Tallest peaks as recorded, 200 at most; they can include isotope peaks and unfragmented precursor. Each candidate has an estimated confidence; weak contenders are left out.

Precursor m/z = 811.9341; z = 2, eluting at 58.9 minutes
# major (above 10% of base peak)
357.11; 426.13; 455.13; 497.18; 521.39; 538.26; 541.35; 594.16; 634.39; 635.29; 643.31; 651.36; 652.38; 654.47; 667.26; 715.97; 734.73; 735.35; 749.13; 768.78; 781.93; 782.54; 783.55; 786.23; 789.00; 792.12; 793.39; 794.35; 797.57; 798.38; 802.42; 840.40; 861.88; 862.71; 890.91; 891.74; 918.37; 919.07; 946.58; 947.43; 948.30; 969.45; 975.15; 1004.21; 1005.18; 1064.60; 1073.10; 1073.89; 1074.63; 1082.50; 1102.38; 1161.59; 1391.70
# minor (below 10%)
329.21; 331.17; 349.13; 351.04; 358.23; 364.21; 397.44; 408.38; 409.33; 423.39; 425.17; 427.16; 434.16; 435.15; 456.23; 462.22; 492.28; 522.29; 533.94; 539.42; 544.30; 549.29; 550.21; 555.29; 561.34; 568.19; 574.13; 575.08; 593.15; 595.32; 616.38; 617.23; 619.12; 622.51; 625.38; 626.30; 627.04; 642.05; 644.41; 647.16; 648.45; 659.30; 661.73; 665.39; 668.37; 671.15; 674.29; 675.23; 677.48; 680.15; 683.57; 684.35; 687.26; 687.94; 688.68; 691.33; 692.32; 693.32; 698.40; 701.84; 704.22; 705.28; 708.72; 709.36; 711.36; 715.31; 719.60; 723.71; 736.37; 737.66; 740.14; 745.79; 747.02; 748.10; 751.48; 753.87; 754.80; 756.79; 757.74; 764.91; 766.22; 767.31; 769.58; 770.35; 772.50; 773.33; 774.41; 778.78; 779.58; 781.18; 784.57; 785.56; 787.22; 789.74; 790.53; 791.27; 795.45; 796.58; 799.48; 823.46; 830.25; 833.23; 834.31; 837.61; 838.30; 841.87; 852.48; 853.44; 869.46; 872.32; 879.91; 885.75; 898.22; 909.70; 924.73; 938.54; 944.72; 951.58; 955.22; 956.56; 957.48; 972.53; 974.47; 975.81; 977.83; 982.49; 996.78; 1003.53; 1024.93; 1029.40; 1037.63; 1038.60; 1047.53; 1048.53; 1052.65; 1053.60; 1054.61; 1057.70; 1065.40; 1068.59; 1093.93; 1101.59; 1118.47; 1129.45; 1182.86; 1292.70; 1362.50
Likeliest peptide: GYQISQYEIPIVGR [highly likely]
PTMs: none
Precursor error: +4.5 ppm
Share of listed intensity explained: 15%
Bonds covered: 9 of 13
Protein: Aspartyl/glutamyl-tRNA(Asn/Gln) amidotransferase subunit B (gatB, A0A1E7YM03)
Residues: 89-102
Taxon: Acidithiobacillus caldus
Order not fixed by the main ion series: G1-Q3, P10-I11, G13-R14
Marked peaks: 541.35 (y5); 654.47 (y6); 946.58 (y8); 1074.63 (y9); 349.13 (b3); 462.22 (b4); 549.29 (b5); 840.40 (b7); 969.45 (b8); 1082.50 (b9); 1292.70 (b11); 1391.70 (b12); 659.30 (b6-H2O); 1064.60 (b9-H2O); 783.55 (y7 or y13²⁺); 1161.59 (y10 or b10-H2O); 1065.40 (b9-H2O M+1)

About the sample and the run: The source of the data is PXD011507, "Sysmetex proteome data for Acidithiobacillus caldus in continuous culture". The material is from Acidithiobacillus caldus. Sample conditions: strain: DSM 8584; genome: GCF_000175575.2; setting: axenic continuous culture, 38 °C; medium: Mackintosh basal salt medium with 5 mM potassium tetrathionate, pH 2.0. Enzyme: trypsin. Instrument: LTQ Orbitrap Elite; fragmentation: CID. Fragment masses are of low resolution, good to about 0.5 m/z.